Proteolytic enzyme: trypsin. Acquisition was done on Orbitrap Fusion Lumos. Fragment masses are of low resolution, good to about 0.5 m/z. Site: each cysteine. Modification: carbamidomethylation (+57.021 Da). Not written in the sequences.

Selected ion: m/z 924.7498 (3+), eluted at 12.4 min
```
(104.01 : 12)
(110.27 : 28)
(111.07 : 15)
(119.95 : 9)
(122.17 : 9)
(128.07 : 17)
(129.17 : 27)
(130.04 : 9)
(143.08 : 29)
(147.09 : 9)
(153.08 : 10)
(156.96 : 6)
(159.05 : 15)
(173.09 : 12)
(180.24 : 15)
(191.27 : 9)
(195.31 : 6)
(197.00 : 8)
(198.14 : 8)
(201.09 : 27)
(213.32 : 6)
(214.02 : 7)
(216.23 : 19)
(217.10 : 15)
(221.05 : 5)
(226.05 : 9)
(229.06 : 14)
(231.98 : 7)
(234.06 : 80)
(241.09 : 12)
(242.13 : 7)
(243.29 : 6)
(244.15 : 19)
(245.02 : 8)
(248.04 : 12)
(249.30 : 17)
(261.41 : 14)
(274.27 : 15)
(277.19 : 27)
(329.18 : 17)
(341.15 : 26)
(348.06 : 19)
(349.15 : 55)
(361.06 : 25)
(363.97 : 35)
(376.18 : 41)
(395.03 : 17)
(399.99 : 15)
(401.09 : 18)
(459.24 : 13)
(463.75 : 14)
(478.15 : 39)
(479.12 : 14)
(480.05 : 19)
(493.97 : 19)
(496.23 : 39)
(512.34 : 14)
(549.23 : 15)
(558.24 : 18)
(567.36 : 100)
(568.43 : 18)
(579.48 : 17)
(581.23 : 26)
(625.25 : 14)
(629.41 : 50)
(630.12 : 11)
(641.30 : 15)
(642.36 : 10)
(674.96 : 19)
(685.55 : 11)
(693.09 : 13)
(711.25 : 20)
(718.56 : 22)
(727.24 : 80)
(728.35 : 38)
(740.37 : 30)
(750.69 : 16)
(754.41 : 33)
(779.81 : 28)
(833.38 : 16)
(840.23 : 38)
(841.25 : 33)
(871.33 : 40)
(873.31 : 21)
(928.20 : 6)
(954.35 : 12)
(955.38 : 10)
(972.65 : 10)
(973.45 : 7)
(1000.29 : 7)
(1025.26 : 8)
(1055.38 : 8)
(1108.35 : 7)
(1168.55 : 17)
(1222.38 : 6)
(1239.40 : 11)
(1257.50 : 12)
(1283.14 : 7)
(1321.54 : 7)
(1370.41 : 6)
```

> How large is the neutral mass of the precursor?
A neutral mass of 2771.228 Da follows from (m/z − 1.00728) × 3.

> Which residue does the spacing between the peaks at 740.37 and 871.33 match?
Gap of 130.96 observed, consistent with residue mass 131.04 for methionine (M).

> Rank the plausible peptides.
VTASHPFMTAVDLM[Oxidation]EASQLCSMDSK (very high, 99%)

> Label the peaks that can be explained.
147.09  y1
234.06  y2
349.15  y3
480.05  y4
567.36  y5
727.24  y6
840.23  y7
1055.38  y9
201.09  b2
496.23  b5
740.37  b7
871.33  b8
1257.50  b12
629.41  b12^2
549.23  y5-H2O
1108.35  y10-H2O
341.15  b4-H2O
173.09  a2
244.15  a3
104.01  M immonium
119.95  F immonium
568.43  y5 isotope
728.35  y6 isotope

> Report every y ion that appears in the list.
y1, y2, y3, y4, y5, y6, y7 and y9.

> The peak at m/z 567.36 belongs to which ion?
The ion observed at m/z 567.36 is y5. It represents the last 5 residues (SMDSK), charge 1+.

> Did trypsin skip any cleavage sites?
None present.